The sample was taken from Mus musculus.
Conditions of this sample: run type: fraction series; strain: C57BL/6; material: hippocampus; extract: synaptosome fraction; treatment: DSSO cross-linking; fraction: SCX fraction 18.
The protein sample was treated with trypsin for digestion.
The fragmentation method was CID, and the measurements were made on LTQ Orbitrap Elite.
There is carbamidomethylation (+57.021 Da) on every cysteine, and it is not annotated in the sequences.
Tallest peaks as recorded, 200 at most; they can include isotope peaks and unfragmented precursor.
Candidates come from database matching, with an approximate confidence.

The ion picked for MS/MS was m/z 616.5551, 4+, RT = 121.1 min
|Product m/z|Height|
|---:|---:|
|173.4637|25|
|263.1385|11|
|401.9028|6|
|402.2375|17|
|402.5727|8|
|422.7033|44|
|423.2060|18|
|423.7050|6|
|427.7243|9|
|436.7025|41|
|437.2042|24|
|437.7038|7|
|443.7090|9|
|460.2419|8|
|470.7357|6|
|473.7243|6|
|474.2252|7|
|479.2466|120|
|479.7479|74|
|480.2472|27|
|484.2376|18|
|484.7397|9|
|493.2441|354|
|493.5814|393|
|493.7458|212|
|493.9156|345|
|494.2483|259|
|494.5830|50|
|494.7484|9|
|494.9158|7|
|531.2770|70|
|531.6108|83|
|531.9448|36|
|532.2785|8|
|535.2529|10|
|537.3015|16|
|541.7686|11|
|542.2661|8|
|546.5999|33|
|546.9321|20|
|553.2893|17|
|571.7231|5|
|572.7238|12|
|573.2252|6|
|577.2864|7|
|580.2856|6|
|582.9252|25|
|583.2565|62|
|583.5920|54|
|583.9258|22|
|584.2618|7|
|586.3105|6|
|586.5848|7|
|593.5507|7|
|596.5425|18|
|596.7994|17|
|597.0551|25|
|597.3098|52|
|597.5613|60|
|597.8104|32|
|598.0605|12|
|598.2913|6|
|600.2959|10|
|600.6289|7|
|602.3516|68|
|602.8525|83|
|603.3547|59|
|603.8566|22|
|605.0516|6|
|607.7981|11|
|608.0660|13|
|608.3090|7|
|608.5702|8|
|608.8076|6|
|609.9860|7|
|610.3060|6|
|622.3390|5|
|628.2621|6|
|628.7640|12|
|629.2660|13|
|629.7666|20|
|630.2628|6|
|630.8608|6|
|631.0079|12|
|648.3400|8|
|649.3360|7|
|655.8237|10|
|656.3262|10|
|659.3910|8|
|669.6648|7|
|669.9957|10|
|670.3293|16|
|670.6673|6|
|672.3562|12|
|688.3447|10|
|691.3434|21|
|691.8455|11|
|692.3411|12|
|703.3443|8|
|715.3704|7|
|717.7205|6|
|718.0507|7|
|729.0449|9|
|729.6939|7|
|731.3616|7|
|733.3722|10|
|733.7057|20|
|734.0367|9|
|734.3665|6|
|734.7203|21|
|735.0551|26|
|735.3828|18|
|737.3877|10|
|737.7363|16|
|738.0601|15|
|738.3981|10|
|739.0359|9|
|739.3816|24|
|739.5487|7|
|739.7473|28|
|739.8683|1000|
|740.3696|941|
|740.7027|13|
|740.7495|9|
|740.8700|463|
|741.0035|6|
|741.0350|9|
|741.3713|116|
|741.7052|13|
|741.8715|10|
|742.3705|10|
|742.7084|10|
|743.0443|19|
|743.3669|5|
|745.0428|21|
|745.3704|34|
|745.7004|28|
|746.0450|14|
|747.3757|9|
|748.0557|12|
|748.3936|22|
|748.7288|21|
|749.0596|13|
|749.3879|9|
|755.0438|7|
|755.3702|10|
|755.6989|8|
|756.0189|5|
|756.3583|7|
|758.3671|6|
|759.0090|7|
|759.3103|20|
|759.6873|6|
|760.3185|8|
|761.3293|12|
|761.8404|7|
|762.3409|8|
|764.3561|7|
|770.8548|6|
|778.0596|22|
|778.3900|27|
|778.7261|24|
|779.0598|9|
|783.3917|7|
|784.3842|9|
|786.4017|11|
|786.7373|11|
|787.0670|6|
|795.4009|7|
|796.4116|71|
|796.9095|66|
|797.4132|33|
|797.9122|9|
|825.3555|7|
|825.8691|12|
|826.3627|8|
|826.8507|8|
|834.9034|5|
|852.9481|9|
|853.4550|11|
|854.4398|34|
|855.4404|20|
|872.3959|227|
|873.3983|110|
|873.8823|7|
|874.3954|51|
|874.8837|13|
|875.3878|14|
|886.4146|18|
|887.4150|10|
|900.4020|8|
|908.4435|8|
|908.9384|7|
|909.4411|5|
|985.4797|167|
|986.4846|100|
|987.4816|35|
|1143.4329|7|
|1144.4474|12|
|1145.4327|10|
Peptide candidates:
* MVEHDFILPAERETFIEQMK, probability 0.90
Calculated mass: 2462.1974 Da | Intensity explained: 72% | Cleavages seen: 11 of 19 | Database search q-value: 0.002 | Source protein: Serine/threonine-protein kinase WNK2 (Wnk2, Q3UH66) | Position in protein: 1180-1199 | Protein's organism: Mus musculus
Matched peaks: 436.7025 [b7(2+)] | 437.2042 [b7(2+) M+1] | 437.7038 [b7(2+) M+2] | 484.2376 [b8-H2O(2+)] | 484.7397 [b8-H2O(2+) M+1] | 493.2441 [b8(2+)] | 493.5814 [y12(3+)] | 493.7458 [b8(2+) M+1] | 493.9156 [y12(3+) M+1] | 494.2483 [y12(3+) M+2] | 494.5830 [y12(3+) M+3] | 531.2770 [y13(3+)] | 531.6108 [y13(3+) M+1] | 531.9448 [y13(3+) M+2] | 532.2785 [y13(3+) M+3] | 535.2529 [y4] | 541.7686 [b9(2+)] | 542.2661 [b9(2+) M+1] | 577.2864 [b10(2+)] | 648.3400 [y5] | 655.8237 [y10(2+)] | 656.3262 [y10(2+) M+1] | 691.3434 [y11(2+)] | 691.8455 [y11(2+) M+1] | 692.3411 [y11(2+) M+2] | 731.3616 [y12-NH3(2+)] | 739.8683 [y12(2+)] | 740.3696 [y12(2+) M+1] | 740.8700 [y12(2+) M+2] | 741.3713 [y12(2+) M+3] | 745.0428 [y18(3+)] | 745.3704 [y18(3+) M+1] | 745.7004 [y18(3+) M+2] | 759.3103 [b6] | 760.3185 [b6 M+1] | 778.0596 [y19(3+)] | 778.3900 [y19(3+) M+1] | 778.7261 [y19(3+) M+2] | 779.0598 [y19(3+) M+3] | 784.3842 [b13(2+)] | 795.4009 [y6] | 796.4116 [y13(2+)] | 796.9095 [y13(2+) M+1] | 797.4132 [y13(2+) M+2] | 797.9122 [y13(2+) M+3] | 834.9034 [b14(2+)] | 852.9481 [y14(2+)] | 853.4550 [y14(2+) M+1] | 872.3959 [b7] | 873.3983 [b7 M+1] | 874.3954 [b7 M+2] | 908.4435 [b15(2+)] | 908.9384 [b15(2+) M+1] | 909.4411 [b15(2+) M+2] | 985.4797 [b8] | 986.4846 [b8 M+1] | 987.4816 [b8 M+2]